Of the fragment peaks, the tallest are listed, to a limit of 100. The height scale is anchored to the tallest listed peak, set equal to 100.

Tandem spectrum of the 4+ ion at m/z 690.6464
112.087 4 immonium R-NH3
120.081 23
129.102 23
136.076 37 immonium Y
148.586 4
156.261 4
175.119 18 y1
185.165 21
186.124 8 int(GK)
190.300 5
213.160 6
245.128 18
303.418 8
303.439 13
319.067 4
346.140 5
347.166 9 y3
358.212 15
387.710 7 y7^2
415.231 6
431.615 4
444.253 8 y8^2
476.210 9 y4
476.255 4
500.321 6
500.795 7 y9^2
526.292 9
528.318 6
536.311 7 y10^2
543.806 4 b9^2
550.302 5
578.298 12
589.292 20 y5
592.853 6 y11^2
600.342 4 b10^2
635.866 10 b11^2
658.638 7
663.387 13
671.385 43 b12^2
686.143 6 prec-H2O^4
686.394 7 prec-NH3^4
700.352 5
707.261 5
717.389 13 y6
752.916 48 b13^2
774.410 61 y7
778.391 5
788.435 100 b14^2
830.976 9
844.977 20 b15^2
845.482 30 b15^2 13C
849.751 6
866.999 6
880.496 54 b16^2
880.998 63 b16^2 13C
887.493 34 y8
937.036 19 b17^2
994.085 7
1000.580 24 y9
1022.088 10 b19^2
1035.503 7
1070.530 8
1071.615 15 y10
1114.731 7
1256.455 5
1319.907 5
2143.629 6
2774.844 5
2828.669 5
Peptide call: ELRRPYTVAIAAYALALLGKLEGDR (prob. 0.99)
Precursor mass error: +2.6 ppm; Bonds covered: 15 of 24; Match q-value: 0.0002; From protein: Complement C3 (C3, Q2UVX4); Location: 1181-1205; Species: Bos taurus; Order not fixed by the main ion series: E1-A9, G23-D24

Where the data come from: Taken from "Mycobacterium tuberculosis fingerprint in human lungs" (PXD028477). Organisms in this study: Homo sapiens and Mycobacterium tuberculosis H37Rv. Sample conditions: material: exhaled breath condensate; extract: total protein, trypsin digest. The digestion used trypsin. For these measurements the instrument was Q Exactive HF-X.